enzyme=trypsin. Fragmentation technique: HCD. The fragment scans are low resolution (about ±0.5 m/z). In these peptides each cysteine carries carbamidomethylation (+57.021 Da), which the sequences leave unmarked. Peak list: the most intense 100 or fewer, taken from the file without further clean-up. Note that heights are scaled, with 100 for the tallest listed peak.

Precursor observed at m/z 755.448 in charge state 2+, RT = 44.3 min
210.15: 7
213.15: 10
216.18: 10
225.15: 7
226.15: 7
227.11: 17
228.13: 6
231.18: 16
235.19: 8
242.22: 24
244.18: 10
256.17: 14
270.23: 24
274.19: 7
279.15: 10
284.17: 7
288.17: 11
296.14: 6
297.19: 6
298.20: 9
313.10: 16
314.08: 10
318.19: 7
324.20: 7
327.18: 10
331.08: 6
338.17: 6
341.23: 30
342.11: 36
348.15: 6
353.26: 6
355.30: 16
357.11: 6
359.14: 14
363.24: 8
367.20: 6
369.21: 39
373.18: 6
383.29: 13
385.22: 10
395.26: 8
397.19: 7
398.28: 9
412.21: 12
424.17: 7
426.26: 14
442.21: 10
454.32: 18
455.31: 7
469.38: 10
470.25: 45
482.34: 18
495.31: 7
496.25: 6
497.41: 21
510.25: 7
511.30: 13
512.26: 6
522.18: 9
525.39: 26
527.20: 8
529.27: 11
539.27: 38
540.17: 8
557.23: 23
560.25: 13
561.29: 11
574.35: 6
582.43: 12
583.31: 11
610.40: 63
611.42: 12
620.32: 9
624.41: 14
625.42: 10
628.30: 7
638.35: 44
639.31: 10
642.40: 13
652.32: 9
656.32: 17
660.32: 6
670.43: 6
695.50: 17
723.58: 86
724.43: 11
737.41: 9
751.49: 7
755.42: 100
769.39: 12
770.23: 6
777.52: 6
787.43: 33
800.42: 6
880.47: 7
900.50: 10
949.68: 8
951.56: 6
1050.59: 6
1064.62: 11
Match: IKLVGVIPEDQSVL
Probability: 0.99
Chemical formula: C69H120N16O21
Share of listed intensity explained: 28%
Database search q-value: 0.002
Observed mass: 1508.881 Da
Peak identities: 723.58 -> b7, 610.40 -> b6, 787.43 -> y7, 242.22 -> b2, 454.32 -> b4, 231.18 -> y2, 355.30 -> b3, 511.30 -> b5, 582.43 -> a6, 769.39 -> y7-H2O, 611.42 -> b6 13C, 724.43 -> b7 13C, 561.29 -> y5, 1064.62 -> b10, 213.15 -> y2-H2O, 900.50 -> y8, 949.68 -> b9, 225.15 -> b2-NH3, 318.19 -> y3, 455.31 -> b4 13C, 338.17 -> b3-NH3, 770.23 -> y7-H2O 13C